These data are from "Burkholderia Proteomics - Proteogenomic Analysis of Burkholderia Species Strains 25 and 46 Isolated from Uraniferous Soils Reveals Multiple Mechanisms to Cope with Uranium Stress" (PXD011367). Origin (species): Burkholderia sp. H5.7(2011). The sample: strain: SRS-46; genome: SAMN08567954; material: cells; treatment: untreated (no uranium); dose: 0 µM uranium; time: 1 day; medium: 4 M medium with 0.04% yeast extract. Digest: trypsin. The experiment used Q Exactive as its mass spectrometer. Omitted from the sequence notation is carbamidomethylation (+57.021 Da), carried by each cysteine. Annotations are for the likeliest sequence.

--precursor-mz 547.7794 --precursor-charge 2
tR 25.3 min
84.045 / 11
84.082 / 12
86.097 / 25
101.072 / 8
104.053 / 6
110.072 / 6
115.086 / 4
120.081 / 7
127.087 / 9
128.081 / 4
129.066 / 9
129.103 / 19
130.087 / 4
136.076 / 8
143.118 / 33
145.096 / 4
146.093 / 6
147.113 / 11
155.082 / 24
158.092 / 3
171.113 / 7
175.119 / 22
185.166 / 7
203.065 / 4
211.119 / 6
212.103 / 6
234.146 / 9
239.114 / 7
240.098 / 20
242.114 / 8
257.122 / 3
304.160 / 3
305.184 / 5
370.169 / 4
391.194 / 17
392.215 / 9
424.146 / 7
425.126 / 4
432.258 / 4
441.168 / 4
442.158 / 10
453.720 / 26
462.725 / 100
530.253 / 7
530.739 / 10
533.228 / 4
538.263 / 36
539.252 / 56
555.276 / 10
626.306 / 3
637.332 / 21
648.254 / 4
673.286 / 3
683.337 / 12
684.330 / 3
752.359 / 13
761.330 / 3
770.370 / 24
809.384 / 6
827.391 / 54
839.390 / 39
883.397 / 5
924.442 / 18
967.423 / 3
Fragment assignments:
y1+ 147.113
y2+ 234.146
y3+ 305.184
y4+ 392.215
y5+ 555.276
y7+ 683.337
y8+ 770.370
y9+ 827.391
y10+ 924.442
y10++ 462.725
b2+ 171.113
y1-H2O+ 129.103
y1-NH3+ 130.087
y8-H2O+ 752.359
y9-H2O+ 809.384
y10-H2O++ 453.720
a2+ 143.118
internal GA-CO 101.072
internal PG-CO 127.087
internal GA 129.066
internal PG 155.082
internal PGS 242.114
immonium K-NH3 84.082
immonium L/I 86.097
immonium Y 136.076
Assignment: GLPGSGAYSASK (prob. 0.99)
Modified residues: none | Chemical formula: C47H75N13O17 | Intensity explained: 55% | Measured neutral mass: 1093.544 Da